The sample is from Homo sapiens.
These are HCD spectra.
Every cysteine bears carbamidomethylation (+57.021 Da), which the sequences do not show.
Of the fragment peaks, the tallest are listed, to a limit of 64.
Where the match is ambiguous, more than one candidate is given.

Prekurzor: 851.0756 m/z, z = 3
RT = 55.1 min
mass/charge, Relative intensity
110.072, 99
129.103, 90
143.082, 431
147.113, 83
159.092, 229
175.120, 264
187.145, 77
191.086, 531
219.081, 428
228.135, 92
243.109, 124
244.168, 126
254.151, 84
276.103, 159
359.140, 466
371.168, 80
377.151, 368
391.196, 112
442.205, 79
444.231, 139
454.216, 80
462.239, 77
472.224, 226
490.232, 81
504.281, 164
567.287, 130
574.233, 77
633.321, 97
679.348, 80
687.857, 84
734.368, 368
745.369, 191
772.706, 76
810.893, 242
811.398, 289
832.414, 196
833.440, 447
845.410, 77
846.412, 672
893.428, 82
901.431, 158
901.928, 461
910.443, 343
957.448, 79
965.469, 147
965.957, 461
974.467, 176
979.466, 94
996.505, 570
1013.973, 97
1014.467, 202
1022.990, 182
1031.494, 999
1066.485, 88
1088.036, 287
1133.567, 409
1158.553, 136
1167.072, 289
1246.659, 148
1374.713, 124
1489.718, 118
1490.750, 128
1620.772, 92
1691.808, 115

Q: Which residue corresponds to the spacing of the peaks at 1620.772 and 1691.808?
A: Spacing 71.036 -> alanine (A), residue mass 71.037.

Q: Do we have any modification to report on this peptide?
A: No, there is none to report.

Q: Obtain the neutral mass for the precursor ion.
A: That works out to 2550.205 Da: (m/z − 1.00728) × 3.

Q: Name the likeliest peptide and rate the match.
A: SMGTINQQAMDQLHYVTELTDR, probability 0.99

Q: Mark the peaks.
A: 110.07 is imm. H, 175.12 is y1, 191.09 is a2, 219.08 is b2, 228.14 is int. IN, 243.11 is int. NQ, 276.10 is b3, 359.14 is b4-18, 371.17 is int. NQQ, 377.15 is b4, 391.20 is y3, 442.21 is int. NQQA, 462.24 is a5, 472.22 is b5-18, 490.23 is b5, 504.28 is y4, 567.29 is y9(2+), 633.32 is y5, 679.35 is y11-17(2+), 687.86 is y11(2+), 734.37 is y6, 745.37 is y12(2+), 810.89 is y13(2+), 811.40 is y13(2+) M+1, 833.44 is y7, 846.41 is y14(2+), 901.43 is y15-18(2+), 901.93 is y15-17(2+), 910.44 is y15(2+), 965.47 is y16-18(2+), 965.96 is y16-17(2+), 974.47 is y16(2+), 996.51 is y8, 1022.99 is y17-17(2+), 1031.49 is y17(2+), 1088.04 is y18(2+), 1133.57 is y9, 1158.55 is y20-17(2+), 1167.07 is y20(2+), 1246.66 is y10, 1374.71 is y11, 1620.77 is y13, 1691.81 is y14

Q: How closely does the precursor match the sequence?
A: The calculated m/z equals 851.0687; accordingly, the error equals +8.1 ppm.

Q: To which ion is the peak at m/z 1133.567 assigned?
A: The m/z 1133.567 peak is y9, meaning the last 9 residues (HYVTELTDR), charge 1+.

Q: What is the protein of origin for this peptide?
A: Guanylate-binding protein 2 (GBP2, P32456), residues 130 to 151.